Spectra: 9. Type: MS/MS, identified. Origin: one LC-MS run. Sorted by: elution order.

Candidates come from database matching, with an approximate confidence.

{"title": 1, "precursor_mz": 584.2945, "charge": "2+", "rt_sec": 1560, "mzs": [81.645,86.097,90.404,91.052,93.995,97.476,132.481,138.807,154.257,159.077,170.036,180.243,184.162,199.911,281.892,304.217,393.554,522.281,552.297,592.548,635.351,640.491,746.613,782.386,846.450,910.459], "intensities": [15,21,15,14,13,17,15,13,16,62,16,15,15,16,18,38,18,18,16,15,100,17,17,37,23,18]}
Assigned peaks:
y(5): 635.351
y(6): 782.386
y(7): 910.459
b(2): 159.077
y(7)-CH4SO: 846.450
prec-CH4SO^2: 552.297
Proposed sequence: SAVQM(+15.99)PVTYR (0.90)
Modified residues: oxidation on M5
Chemical formula: C50H82N14O16S
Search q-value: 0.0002
Protein: Ferredoxin (slr2059, P73811)
Location: 12-21

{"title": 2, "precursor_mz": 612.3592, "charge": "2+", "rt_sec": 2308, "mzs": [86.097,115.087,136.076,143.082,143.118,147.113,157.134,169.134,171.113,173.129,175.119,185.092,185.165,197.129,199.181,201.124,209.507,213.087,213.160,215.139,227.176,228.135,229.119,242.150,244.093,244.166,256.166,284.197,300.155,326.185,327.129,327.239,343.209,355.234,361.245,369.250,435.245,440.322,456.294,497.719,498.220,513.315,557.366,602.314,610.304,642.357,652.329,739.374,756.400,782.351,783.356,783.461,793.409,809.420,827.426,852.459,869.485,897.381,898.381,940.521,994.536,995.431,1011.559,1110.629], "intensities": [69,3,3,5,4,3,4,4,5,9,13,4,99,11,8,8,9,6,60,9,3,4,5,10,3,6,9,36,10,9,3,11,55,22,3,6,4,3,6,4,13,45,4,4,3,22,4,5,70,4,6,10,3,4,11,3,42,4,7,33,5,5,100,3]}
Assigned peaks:
y(1): 175.119
y(3): 343.209
y(4): 456.294
y(5): 513.315
y(6): 642.357
y(7): 756.400
y(8): 869.485
y(8)^2: 435.245
y(9): 940.521
y(10): 1011.559
y(11): 1110.629
b(2): 213.160
b(3): 284.197
b(4): 355.234
y(3)-NH3: 326.185
y(7)-NH3: 739.374
y(8)-NH3: 852.459
y(10)-NH3: 994.536
a(2): 185.165
a(4): 327.239
int(AA-CO): 115.087
int(AA): 143.082
int(VA-CO): 143.118
int(VA): 171.113
int(LN): 228.135
int(VAA): 242.150
int(NE): 244.093
int(AAL): 256.166
int(EGI): 300.155
imm L/I: 86.097
Proposed sequence: LVAALNEGIPAR (0.99)
Modified residues: none
Chemical formula: C54H94N16O16
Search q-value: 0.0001
Protein: Ribosome-binding ATPase YchF (ychF, P73886)
Location: 167-178

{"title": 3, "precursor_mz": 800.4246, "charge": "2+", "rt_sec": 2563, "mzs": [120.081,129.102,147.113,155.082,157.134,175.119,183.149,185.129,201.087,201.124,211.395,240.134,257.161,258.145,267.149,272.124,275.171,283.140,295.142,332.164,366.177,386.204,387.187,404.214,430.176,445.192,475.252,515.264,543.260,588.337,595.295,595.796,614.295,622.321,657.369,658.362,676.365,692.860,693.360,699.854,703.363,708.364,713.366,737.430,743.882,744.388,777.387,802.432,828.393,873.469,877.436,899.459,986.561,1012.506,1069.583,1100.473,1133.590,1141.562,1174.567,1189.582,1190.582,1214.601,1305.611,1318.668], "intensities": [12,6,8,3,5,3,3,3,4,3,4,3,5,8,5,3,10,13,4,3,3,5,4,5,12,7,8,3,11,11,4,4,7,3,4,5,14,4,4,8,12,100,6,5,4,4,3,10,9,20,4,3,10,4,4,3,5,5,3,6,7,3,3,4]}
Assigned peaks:
y(1): 147.113
y(2): 275.171
y(3): 404.214
y(4): 475.252
y(5): 588.337
y(6): 703.363
y(7): 802.432
y(8): 873.469
y(9): 986.561
y(10): 1133.590
y(12): 1318.668
y(13)^2: 708.364
y(14)^2: 743.882
b(2): 185.129
b(6): 614.295
b(10): 1012.506
y(1)-H2O: 129.102
y(2)-H2O: 257.161
y(2)-NH3: 258.145
y(3)-H2O: 386.204
y(3)-NH3: 387.187
y(10)-CH4SO: 1069.583
y(11)-H2O^2: 622.321
y(13)-CH4SO^2: 676.365
y(13)-NH3^2: 699.854
a(2): 157.134
int(PG): 155.082
int(AE): 201.087
int(PGQ): 283.140
int(M(+15.99)IA): 332.164
int(PGQM(+15.99)): 430.176
int(PGQM(+15.99)I): 543.260
y(14)^2 13C: 744.388
Proposed sequence: LAPGQM(+15.99)IAVDLAEQK (0.99)
Modified residues: oxidation on M6
Chemical formula: C69H118N18O23S
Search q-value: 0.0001
Protein: Ferredoxin-dependent glutamate synthase 2 (gltS, P55038)
Location: 420-434

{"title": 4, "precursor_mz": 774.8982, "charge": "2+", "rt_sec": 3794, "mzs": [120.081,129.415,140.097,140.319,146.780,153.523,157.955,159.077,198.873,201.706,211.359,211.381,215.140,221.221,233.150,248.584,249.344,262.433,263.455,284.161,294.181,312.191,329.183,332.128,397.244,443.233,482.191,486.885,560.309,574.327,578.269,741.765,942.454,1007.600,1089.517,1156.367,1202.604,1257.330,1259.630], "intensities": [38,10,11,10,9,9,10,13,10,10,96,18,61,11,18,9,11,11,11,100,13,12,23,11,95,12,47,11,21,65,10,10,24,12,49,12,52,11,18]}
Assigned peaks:
y(2): 233.150
b(8): 942.454
b(9): 1089.517
b(10): 1202.604
b(11): 1259.630
y(2)-H2O: 215.140
y(4)-H2O: 329.183
imm F: 120.081
Proposed sequence: LGDREIEEFLGGTL (0.90)
Modified residues: none
Chemical formula: C68H109N17O24
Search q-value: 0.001
Protein: Serine acetyltransferase (cysE, P74089)
Location: 236-249

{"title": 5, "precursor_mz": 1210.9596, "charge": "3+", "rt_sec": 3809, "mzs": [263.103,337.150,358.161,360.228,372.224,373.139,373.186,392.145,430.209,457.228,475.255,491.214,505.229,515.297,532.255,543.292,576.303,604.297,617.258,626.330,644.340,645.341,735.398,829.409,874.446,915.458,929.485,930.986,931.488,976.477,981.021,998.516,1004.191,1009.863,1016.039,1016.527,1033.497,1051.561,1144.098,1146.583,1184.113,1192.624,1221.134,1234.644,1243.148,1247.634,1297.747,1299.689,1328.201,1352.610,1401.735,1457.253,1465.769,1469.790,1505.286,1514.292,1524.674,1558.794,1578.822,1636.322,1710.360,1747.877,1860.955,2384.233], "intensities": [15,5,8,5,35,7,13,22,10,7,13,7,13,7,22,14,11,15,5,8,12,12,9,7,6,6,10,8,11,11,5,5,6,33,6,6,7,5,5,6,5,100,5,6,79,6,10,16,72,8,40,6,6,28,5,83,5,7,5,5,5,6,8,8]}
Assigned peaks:
y(3): 372.224
y(4): 532.255
y(5): 645.341
y(9): 929.485
y(12): 1297.747
y(14): 1469.790
y(14)^2: 735.398
y(16): 1747.877
y(16)^2: 874.446
y(17): 1860.955
y(17)^2: 930.986
y(19)^2: 1016.039
y(20)^2: 1051.561
y(22)^2: 1144.098
y(23): 2384.233
y(23)^2: 1192.624
y(24)^2: 1243.148
y(25)^2: 1299.689
y(26)^2: 1328.201
y(27)^2: 1401.735
y(28)^2: 1465.769
y(29)^2: 1514.292
y(30)^2: 1578.822
y(31)^2: 1636.322
b(3): 360.228
b(4): 475.255
b(5): 604.297
b(7): 829.409
b(8): 976.477
b(9): 1033.497
b(10): 1146.583
b(11): 1247.634
y(23)-NH3^2: 1184.113
y(24)-NH3^2: 1234.644
y(28)-NH3^2: 1457.253
y(29)-H2O^2: 1505.286
a(5): 576.303
int(FD): 263.103
int(PQF): 373.186
int(FDE): 392.145
int(PQFG): 430.209
int(VFDE): 491.214
int(PQFGI): 543.292
int(PQFGIT): 644.340
y(17)^2 13C: 931.488
Proposed sequence: LVFDEPQFGITPGQAAVLYDGDRVLGGGIIC(+57.02)PQK (0.99)
Modified residues: carbamidomethylation on C31
Chemical formula: C164H256N42O49S
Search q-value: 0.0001
Protein: tRNA-specific 2-thiouridylase MnmA (mnmA, P73755)
Location: 319-352

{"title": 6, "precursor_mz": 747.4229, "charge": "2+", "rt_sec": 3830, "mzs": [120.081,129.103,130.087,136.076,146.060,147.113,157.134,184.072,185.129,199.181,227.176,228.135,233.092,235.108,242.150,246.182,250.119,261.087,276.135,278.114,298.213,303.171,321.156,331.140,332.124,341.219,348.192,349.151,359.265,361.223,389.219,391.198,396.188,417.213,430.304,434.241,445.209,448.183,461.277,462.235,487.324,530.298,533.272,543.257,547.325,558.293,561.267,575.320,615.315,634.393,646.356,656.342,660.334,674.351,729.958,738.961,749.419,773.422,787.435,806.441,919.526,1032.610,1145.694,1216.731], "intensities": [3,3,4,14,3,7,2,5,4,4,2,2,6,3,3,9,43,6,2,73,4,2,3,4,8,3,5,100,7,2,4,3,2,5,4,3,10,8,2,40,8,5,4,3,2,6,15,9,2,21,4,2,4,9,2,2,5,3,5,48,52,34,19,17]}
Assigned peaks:
y(1): 147.113
y(2): 246.182
y(3): 359.265
y(4): 430.304
y(5): 487.324
y(6): 634.393
y(7): 749.419
y(8): 806.441
y(9): 919.526
y(10): 1032.610
y(11): 1145.694
y(12): 1216.731
b(2): 278.114
b(3): 349.151
b(4): 462.235
b(5): 575.320
y(1)-H2O: 129.103
y(1)-NH3: 130.087
b(2)-NH3: 261.087
b(3)-H2O: 331.140
b(3)-NH3: 332.124
b(4)-NH3: 445.209
b(5)-NH3: 558.293
a(2): 250.119
a(3): 321.156
a(4): 434.241
a(5): 547.325
int(AL-CO): 157.134
int(AL): 185.129
int(LI-CO): 199.181
int(LI): 227.176
int(YA): 235.108
int(GAI): 242.150
int(FGA): 276.135
int(ALI): 298.213
int(GAIV): 341.219
int(YAL): 348.192
int(FGAI): 389.219
int(YALI): 461.277
imm F: 120.081
imm Y: 136.076
Proposed sequence: NYALILGDFGAIVK (0.99)
Modified residues: none
Chemical formula: C71H112N16O19
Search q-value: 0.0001
Protein: Glycine--tRNA ligase beta subunit (glyS, Q55690)
Location: 707-720

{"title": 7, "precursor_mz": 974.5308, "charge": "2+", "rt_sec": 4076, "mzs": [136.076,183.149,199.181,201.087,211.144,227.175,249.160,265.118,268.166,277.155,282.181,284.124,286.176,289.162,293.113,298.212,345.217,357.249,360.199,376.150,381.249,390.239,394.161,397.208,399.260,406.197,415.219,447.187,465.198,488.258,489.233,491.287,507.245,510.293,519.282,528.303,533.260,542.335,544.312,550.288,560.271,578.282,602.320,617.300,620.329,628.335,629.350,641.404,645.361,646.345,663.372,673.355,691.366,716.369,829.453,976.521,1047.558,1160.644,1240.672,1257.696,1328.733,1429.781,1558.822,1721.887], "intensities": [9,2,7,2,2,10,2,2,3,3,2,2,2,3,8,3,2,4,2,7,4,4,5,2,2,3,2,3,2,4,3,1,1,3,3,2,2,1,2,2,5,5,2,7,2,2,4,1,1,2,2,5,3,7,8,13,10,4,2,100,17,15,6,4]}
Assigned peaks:
y(3): 289.162
y(4): 360.199
y(5): 488.258
y(6): 617.300
y(7): 716.369
y(8): 829.453
y(9): 976.521
y(10): 1047.558
y(11): 1160.644
y(12): 1257.696
y(12)^2: 629.350
y(13): 1328.733
y(14): 1429.781
y(15): 1558.822
y(16): 1721.887
b(2): 227.175
b(3): 390.239
b(4): 519.282
b(5): 620.329
b(6): 691.366
y(12)-NH3: 1240.672
b(5)-H2O: 602.320
b(6)-H2O: 673.355
a(2): 199.181
a(4): 491.287
a(6): 663.372
int(PL-CO): 183.149
int(PL): 211.144
int(LY-CO): 249.160
int(YE-CO): 265.118
int(LY): 277.155
int(APL): 282.181
int(YE): 293.113
int(YET-H2O): 376.150
int(YET): 394.161
int(LYE): 406.197
int(YETA): 465.198
int(LYET): 507.245
int(PLAFL): 542.335
int(PLAFLV): 641.404
imm Y: 136.076
Proposed sequence: LLYETAPLAFLVEQAGGR (0.99)
Modified residues: none
Chemical formula: C90H142N22O26
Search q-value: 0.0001
Protein: Fructose-1,6-bisphosphatase class 1 (fbp, P74324)
Location: 284-301

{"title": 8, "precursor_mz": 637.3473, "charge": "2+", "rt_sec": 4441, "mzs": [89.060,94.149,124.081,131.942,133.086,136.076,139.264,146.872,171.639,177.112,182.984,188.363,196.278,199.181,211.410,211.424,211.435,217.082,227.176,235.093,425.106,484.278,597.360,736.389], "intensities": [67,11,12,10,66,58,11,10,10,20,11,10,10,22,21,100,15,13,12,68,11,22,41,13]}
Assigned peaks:
y(2): 235.093
b(2): 227.176
b(4): 484.278
b(5): 597.360
y(2)-H2O: 217.082
a(2): 199.181
Proposed sequence: LLEQILTDLTD (0.90)
Modified residues: none
Chemical formula: C56H96N12O21
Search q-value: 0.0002
Protein: GTPase HflX (hflX, P73965)
Location: 524-534

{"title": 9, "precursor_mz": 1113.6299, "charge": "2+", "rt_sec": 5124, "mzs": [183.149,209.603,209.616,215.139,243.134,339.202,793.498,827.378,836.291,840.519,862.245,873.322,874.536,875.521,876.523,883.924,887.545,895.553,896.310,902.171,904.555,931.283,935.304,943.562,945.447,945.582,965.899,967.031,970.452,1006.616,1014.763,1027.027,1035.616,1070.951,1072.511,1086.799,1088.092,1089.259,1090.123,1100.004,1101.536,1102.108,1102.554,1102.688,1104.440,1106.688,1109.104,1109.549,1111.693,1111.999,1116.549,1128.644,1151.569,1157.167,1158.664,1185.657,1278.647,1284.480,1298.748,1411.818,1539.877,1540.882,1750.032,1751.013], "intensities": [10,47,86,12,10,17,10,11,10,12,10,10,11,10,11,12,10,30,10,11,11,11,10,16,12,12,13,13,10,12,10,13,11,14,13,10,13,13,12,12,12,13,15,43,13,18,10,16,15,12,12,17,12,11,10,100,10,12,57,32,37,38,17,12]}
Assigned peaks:
y(8): 943.562
y(11): 1128.644
y(12): 1185.657
y(13): 1298.748
y(14): 1411.818
y(16): 1539.877
y(18): 1750.032
y(18)^2: 875.521
b(2): 243.134
a(2): 215.139
int(PIGA): 339.202
y(16) 13C: 1540.882
Proposed sequence: ELFSPIGALLGGGALSIIDRLN (0.90)
Modified residues: none
Chemical formula: C101H168N26O30
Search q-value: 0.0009
Protein: GumB protein (gumB, P73198)
Location: 483-504

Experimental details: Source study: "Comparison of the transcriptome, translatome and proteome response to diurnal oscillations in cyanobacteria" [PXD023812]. Organism: Synechocystis sp. PCC 6803 substr. GT-I. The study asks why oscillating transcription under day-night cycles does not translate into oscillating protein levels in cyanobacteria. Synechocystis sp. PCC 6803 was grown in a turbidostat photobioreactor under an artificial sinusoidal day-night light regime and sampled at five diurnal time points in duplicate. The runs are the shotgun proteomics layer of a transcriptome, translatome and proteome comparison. Sample details: strain: PCC 6803 substrain GT-I; material: cells; medium: BG-11; setting: turbidostat photobioreactor, artificial day-night light regime, 7% CO2. Enzyme: trypsin. MS instrument: Q Exactive HF | fragmentation: HCD.